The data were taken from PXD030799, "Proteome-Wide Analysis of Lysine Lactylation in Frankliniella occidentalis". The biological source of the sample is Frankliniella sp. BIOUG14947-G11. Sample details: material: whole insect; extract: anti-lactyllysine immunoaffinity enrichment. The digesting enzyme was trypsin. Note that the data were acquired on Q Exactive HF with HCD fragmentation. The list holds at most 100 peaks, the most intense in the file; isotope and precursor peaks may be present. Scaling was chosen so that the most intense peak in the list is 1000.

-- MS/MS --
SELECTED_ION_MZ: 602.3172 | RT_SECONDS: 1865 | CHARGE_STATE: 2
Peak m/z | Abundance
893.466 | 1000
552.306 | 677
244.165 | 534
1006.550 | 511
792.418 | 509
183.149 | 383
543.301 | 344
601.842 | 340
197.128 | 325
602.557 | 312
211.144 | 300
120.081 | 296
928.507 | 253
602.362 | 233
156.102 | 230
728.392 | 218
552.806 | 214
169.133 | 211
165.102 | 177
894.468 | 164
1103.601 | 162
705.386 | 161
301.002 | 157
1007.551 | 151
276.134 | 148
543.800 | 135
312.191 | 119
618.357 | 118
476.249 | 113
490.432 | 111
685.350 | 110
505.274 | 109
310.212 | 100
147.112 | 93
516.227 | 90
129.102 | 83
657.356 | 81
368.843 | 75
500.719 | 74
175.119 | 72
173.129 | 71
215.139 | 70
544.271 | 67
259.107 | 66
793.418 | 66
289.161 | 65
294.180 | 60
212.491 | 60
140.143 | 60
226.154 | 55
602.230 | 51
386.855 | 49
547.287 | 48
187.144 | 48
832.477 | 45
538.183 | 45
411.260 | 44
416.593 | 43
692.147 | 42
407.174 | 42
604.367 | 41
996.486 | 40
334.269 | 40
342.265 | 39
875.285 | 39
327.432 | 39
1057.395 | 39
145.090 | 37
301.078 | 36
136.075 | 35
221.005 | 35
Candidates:
1. FQK(lac)ALNADPK (prob. 0.90)
Modified residues: lactylation on K3; Chemical formula: C54H86N14O17; Calculated mass: 1202.6295 Da; Share of listed intensity explained: 19%; Backbone bonds with an ion: 6 of 9; Measured neutral mass: 1202.620 Da; Termini: one end was not made by the enzyme
Identified fragments:
147.112  y1
244.165  y2
544.271  y5
657.356  y6
728.392  y7
928.507  y8
276.134  b2
476.249  b3
547.287  b4
129.102  y1-H2O
226.154  y2-H2O
259.107  b2-NH3
120.081  F immonium